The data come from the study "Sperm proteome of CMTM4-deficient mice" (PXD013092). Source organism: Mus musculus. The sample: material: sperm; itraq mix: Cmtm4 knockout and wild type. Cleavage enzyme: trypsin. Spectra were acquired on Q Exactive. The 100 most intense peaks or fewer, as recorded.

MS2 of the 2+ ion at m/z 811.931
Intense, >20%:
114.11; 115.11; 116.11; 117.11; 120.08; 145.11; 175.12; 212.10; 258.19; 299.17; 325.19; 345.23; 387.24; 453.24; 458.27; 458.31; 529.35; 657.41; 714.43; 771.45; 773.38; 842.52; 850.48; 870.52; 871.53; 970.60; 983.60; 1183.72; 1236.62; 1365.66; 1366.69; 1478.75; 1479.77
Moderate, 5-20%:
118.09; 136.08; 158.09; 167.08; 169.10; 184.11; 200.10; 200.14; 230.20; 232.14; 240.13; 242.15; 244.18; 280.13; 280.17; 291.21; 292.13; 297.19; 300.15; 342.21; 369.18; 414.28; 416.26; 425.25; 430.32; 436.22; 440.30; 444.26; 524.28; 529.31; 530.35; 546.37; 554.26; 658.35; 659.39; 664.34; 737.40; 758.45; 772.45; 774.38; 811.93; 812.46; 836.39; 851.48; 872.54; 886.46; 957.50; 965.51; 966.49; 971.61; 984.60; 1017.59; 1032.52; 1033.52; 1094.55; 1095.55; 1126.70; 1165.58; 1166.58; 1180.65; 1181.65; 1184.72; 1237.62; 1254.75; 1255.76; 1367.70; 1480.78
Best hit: [iTRAQ4plex]-LEAAEDIAYQLSR [confident]
Modifications: an iTRAQ 4-plex tag on the N-terminus
Formula: C68[13C]3H115N18[15N]O24
Theoretical neutral mass: 1621.8433 Da
Intensity explained: 37%
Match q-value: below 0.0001
Observed mass: 1621.847 Da
Fragment matches: 117.11 (reporter ion), 116.11 (reporter ion), 115.11 (reporter ion), 114.11 (reporter ion), 850.48 (y7), 175.12 (y1), 145.11 (cleaved tag), 773.38 (b6), 458.27 (b3), 258.19 (b1), 387.24 (b2), 1365.66 (y12), 1236.62 (y11), 1165.58 (y10), 851.48 (y7 isotope), 230.20 (a1), 136.08 (imm. Y), 1237.62 (y11 isotope), 737.40 (y6), 965.51 (y8), 1094.55 (y9), 774.38 (b6 isotope), 1166.58 (y10 isotope), 529.31 (b4), 158.09 (y1-NH3), 957.50 (b8), 300.15 (DIA internal), 658.35 (b5), 886.46 (b7), 811.93 (parent²⁺), 1095.55 (y9 isotope)